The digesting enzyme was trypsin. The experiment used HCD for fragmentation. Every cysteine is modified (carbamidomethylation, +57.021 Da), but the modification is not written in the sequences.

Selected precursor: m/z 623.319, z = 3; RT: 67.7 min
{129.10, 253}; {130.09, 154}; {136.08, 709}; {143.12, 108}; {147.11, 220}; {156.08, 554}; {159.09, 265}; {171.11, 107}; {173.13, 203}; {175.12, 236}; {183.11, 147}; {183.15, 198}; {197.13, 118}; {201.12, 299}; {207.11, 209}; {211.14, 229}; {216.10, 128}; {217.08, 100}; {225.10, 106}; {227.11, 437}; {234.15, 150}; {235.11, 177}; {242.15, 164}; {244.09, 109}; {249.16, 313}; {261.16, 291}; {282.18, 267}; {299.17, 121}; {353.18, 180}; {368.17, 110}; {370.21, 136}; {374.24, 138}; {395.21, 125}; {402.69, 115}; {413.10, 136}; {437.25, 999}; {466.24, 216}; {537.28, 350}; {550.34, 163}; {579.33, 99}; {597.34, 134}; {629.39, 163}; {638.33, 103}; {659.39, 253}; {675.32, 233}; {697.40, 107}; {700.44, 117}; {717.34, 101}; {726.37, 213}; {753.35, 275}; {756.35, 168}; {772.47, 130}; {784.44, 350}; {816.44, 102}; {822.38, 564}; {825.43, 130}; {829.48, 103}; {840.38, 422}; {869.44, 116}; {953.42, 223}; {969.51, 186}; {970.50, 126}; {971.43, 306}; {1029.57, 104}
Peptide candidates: {"HSGIAATDSMISFLPLAH": "very strong, 99%"}
PTMs: none
Elemental formula: C83H130N22O25S
Monoisotopic mass: 1866.9298 Da
Backbone bonds with an ion: 14 of 17
Neutral mass: 1866.935 Da
Peptide ends: one end was not made by the enzyme
Residues the ladder does not order: H1-S2, G3-I4, P15-L16
Peak labels:
{129.10, 253} "n/a"; {130.09, 154} "n/a"; {136.08, 709} "n/a"; {143.12, 108} "n/a"; {147.11, 220} "n/a"; {156.08, 554} "y1"; {159.09, 265} "n/a"; {171.11, 107} "n/a"; {173.13, 203} "n/a"; {175.12, 236} "n/a"; {183.11, 147} "n/a"; {183.15, 198} "n/a"; {197.13, 118} "n/a"; {201.12, 299} "n/a"; {207.11, 209} "n/a"; {211.14, 229} "n/a"; {216.10, 128} "n/a"; {217.08, 100} "n/a"; {225.10, 106} "b2"; {227.11, 437} "y2"; {234.15, 150} "n/a"; {235.11, 177} "n/a"; {242.15, 164} "internal GIA"; {244.09, 109} "n/a"; {249.16, 313} "n/a"; {261.16, 291} "n/a"; {282.18, 267} "internal PLA"; {299.17, 121} "n/a"; {353.18, 180} "n/a"; {368.17, 110} "b8-H2O++"; {370.21, 136} "n/a"; {374.24, 138} "n/a"; {395.21, 125} "b4"; {402.69, 115} "n/a"; {413.10, 136} "n/a"; {437.25, 999} "y4"; {466.24, 216} "b5"; {537.28, 350} "b6"; {550.34, 163} "y5"; {579.33, 99} "n/a"; {597.34, 134} "n/a"; {629.39, 163} "n/a"; {638.33, 103} "b7"; {659.39, 253} "n/a"; {675.32, 233} "n/a"; {697.40, 107} "y6"; {700.44, 117} "n/a"; {717.34, 101} "n/a"; {726.37, 213} "n/a"; {753.35, 275} "b8"; {756.35, 168} "n/a"; {772.47, 130} "n/a"; {784.44, 350} "y7"; {816.44, 102} "n/a"; {822.38, 564} "b9-H2O"; {825.43, 130} "n/a"; {829.48, 103} "n/a"; {840.38, 422} "b9"; {869.44, 116} "n/a"; {953.42, 223} "b10-H2O"; {969.51, 186} "n/a"; {970.50, 126} "n/a"; {971.43, 306} "b10"; {1029.57, 104} "n/a"